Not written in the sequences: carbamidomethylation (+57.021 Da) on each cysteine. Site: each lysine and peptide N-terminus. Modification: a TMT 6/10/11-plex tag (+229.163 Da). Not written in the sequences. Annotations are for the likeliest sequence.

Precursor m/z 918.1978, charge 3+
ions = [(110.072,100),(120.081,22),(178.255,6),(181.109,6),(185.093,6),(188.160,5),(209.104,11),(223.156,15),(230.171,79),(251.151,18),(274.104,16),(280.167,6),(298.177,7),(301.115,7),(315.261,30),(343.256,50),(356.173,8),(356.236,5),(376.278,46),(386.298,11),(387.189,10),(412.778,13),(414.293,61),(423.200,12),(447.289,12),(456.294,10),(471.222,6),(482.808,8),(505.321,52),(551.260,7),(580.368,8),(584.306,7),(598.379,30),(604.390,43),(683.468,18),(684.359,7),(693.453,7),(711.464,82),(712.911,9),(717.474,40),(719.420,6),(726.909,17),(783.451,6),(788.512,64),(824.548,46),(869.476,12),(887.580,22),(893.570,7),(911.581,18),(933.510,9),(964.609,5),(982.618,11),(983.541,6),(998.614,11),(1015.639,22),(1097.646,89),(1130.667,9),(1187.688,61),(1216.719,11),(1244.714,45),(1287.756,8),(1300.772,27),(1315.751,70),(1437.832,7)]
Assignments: 376.28 -> y1 +K, 505.32 -> y2 +E, 604.39 -> y3 +V, 717.47 -> y4 +L, 788.51 -> y5 +A, 887.58 -> y6 +V, 1015.64 -> y7 +Q, 1130.67 -> y8 +D, 1187.69 -> y9 +G, 1300.77 -> y10 +L, 1437.83 -> y11 +H, 719.42 -> y11++, 343.26 -> b1 +I, 414.29 -> b2 +A, 598.38 -> b4 +PS, 711.46 -> b5 +I, 824.55 -> b6 +L, 911.58 -> b7 +S, 982.62 -> b8 +A, 1097.65 -> b9 +D, 1244.71 -> b10 +F, 1315.75 -> b11 +A, 726.91 -> b12++ +H, 783.45 -> b13++ +L, 869.48 -> b15++ +GD, 933.51 -> b16++ +Q, 998.61 -> y7-NH3, 580.37 -> b4-H2O, 693.45 -> b5-H2O, 893.57 -> b7-H2O, 964.61 -> b8-H2O, 315.26 -> a1, 386.30 -> a2, 683.47 -> a5, 1216.72 -> a10, 1287.76 -> a11, 181.11 -> int. AH-CO, 185.09 -> int. PS, 209.10 -> int. AH, 223.16 -> int. HL-CO, 251.15 -> int. HL, 274.10 -> int. SAD, 280.17 -> int. PSI-H2O, 298.18 -> int. PSI, 301.12 -> int. GDQ, 356.17 -> int. FAH, 387.19 -> int. LSAD, 423.20 -> int. HLGD, 110.07 -> Imm-H, 120.08 -> Imm-F, 230.17 -> tag ion
ID: IAPSILSADFAHLGDQVALVEK, confident
Modifications: only the fixed ones | Calculated mass: 2751.5577 Da | Bonds covered: 20 of 21 | Precursor neutral mass: 2751.572 Da

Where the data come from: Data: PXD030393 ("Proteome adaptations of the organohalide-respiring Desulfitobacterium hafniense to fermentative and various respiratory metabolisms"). Taxon: Desulfitobacterium hafniense DCB-2. Recorded for this sample: strain: DCB-2; material: cells; extract: OFF-Gel peptide fraction; fraction: 02. Protease used: trypsin. Mass spectrometer Orbitrap Fusion Lumos, fragmentation HCD.